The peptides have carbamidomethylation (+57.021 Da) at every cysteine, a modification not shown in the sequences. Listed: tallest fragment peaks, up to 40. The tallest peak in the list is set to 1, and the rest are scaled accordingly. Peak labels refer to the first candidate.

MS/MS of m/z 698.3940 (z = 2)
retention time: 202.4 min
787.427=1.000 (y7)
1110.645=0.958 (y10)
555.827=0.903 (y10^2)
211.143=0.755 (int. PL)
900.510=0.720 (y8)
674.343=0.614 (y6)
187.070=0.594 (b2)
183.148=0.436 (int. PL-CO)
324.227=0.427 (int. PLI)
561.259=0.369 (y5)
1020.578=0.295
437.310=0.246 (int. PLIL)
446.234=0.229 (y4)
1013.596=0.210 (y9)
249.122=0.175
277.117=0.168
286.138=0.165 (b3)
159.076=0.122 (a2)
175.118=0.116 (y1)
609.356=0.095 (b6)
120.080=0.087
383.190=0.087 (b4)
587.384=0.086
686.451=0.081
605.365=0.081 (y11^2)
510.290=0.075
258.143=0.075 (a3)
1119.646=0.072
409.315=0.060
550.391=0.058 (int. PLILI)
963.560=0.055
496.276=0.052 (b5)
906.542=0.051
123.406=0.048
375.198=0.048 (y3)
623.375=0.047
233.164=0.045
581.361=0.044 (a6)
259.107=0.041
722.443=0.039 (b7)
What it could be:
1. GEVPLILIDAAER [99%]
Mods: none | Formula: C62H106N16O20 | Matched intensity: 86% | Backbone bonds with an ion: 10 of 12 | Measured neutral mass: 1394.773 Da

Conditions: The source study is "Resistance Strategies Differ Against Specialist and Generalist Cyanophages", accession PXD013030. The sample: organism: Synechococcus; treatment: cyanophage infection. Cleavage enzyme: trypsin. Fragmentation was carried out by HCD, with Q Exactive as the instrument.